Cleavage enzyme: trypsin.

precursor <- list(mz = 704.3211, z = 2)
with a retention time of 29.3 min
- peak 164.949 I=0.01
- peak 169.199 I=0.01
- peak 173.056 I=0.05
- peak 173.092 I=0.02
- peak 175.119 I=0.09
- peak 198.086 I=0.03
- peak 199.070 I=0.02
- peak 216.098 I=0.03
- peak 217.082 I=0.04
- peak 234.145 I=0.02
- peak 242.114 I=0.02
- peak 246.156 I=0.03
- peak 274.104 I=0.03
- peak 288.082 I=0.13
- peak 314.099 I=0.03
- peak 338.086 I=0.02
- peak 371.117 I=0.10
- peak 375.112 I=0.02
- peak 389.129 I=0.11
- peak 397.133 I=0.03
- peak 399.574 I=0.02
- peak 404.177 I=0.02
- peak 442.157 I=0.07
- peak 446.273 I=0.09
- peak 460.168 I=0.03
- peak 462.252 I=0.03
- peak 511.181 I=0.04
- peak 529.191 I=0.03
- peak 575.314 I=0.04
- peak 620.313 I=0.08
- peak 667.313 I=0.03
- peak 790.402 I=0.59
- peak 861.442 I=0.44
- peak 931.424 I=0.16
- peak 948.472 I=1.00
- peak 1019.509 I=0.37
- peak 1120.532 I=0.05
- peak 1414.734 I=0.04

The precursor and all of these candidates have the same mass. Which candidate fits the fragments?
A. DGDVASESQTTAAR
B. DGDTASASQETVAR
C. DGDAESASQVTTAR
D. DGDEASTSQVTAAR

Candidate B: DGDTASASQETVAR. Matched fragment ions of the b and y series: 4 for A, 12 for B, 4 for C and 4 for D.

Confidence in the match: 99%
Explained peaks: 173.056 (b2); 173.092 (int(TA)); 175.119 (y1); 198.086 (int(SQ-18)); 199.070 (int(DT-18)); 216.098 (int(SQ)); 217.082 (int(DT)); 246.156 (y2); 274.104 (int(GDT)); 288.082 (b3); 371.117 (b4-18); 389.129 (b4); 442.157 (b5-18); 446.273 (y4); 460.168 (b5); 529.191 (b6-18); 575.314 (y5); 790.402 (y7); 861.442 (y8); 948.472 (y9); 1019.509 (y10)